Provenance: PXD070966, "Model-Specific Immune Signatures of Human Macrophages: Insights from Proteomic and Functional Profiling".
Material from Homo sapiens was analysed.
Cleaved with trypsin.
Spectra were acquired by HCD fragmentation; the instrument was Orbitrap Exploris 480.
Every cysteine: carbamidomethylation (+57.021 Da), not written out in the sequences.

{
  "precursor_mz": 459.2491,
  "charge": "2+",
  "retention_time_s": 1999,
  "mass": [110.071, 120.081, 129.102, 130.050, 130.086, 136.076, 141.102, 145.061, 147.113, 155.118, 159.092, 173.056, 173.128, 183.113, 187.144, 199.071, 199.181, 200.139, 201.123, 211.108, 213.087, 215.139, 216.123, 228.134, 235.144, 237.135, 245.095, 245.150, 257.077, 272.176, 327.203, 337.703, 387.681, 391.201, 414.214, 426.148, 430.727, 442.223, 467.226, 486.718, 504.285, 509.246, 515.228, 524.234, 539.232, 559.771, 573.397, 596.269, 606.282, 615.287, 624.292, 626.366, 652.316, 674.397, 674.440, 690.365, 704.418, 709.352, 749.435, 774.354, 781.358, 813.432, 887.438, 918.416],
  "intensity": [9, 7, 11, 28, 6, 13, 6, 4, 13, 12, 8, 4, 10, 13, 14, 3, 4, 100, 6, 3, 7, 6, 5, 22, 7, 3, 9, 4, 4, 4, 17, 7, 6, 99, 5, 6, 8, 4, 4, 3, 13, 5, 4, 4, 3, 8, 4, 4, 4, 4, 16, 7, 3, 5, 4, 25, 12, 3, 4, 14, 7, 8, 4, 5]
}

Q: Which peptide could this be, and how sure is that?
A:
1) NIWIPM[Oxidation]K (prob. 0.85)
2) NIWIP[Oxidation]MK (prob. 0.10)

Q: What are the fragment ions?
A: 147.11 = y(1) | 391.20 = y(3) | 504.29 = y(4) | 690.37 = y(5) | 228.13 = b(2) | 414.21 = b(3) | 129.10 = y(1)-H2O | 130.09 = y(1)-NH3 | 327.20 = y(3)-CH4SO | 626.37 = y(5)-CH4SO | 211.11 = b(2)-NH3 | 200.14 = a(2) | 245.10 = internal-PM[Oxidation] | 159.09 = immonium W

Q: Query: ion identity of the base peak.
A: You are looking at a(2) at m/z 200.139, which corresponds to the first 2 residues (NI), charge 1+, minus CO.